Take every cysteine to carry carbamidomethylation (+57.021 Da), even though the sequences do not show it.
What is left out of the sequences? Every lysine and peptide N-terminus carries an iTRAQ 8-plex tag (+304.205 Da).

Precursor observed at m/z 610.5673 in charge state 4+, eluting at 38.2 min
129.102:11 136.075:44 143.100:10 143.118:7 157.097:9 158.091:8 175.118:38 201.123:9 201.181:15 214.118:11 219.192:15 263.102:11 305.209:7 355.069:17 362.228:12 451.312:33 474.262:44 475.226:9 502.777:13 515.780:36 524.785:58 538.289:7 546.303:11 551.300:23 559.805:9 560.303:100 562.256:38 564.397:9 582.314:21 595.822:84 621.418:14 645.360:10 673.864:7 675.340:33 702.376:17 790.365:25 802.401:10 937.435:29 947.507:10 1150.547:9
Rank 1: no peptide assigned
Measured neutral mass: 2438.240 Da

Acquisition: Protease: trypsin. Acquired on Q Exactive.